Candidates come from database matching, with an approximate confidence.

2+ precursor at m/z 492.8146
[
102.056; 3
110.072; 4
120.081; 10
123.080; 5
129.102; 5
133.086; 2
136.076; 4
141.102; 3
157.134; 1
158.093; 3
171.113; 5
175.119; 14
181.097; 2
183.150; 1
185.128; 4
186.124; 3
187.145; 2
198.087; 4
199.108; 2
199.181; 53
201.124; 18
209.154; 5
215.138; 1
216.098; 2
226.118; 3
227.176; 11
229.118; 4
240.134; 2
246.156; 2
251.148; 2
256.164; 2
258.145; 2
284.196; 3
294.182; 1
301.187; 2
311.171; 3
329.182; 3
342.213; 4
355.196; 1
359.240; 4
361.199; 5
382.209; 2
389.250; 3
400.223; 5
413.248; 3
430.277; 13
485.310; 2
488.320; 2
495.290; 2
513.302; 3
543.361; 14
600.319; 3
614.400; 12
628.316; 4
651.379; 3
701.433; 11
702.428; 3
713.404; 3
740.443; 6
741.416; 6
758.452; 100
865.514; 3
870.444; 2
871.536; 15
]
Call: LLGSALALAR
Probability: 99%
Calculated mass: 983.6128 Da
Mass error: +1.9 ppm
Explained intensity: 68%
Cleavages seen: 9 of 9
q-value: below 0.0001
Order not fixed by the main ion series: none
Peaks accounted for:
ion	m/z
internal AL-CO	157.134
y1-NH3	158.093
internal LG	171.113
y1	175.119
internal AL	185.128
internal GSA-H2O	198.087
a2	199.181
internal GSA	216.098
b2	227.176
internal LGS-H2O	240.134
y2	246.156
internal ALA	256.164
internal LGS	258.145
b3	284.196
internal LGSA	329.182
y3-NH3	342.213
y3	359.240
y4-NH3	413.248
y4	430.277
y5	543.361
y6	614.400
y7	701.433
y8-H2O	740.443
y8	758.452
y9	871.536

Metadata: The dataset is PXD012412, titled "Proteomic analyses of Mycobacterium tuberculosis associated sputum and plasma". The study's record names Mycobacterium tuberculosis and Homo sapiens. Proteins digested by filter-aided sample preparation (FASP) with trypsin; shotgun LC-MS/MS on an Ultimate 3000 nano-LC coupled to a Q Exactive mass spectrometer, data-dependent acquisition. The sample: extract: FASP tryptic digest. Peptides were produced with trypsin as the protease. For these measurements the instrument was Q Exactive and fragmentation was done by HCD.